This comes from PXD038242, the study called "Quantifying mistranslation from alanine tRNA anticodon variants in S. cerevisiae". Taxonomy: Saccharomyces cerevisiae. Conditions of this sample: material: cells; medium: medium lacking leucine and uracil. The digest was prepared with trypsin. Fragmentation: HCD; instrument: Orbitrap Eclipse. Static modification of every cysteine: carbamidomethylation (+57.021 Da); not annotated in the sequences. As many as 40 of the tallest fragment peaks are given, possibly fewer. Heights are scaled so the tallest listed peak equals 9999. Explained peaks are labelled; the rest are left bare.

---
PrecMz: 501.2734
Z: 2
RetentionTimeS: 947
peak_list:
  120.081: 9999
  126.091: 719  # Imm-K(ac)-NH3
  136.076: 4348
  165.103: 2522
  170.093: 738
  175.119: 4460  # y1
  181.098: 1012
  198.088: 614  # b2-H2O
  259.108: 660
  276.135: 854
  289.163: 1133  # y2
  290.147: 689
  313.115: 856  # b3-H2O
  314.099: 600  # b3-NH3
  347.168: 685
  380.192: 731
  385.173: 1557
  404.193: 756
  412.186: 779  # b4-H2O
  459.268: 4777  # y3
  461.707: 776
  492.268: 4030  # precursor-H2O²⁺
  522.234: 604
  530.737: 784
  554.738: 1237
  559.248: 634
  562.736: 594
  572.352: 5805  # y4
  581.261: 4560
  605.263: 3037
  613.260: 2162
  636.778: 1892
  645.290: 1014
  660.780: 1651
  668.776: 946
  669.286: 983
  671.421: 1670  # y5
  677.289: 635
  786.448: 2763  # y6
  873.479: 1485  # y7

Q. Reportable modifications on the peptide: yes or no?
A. Yes. The peptide carries the following: acetylation on K6.

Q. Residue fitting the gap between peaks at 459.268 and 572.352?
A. Gap of 113.084 observed, consistent with residue mass 113.084 for leucine or isoleucine (L/I).

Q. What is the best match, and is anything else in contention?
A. QSDVIK[+42.0106]NR - 99%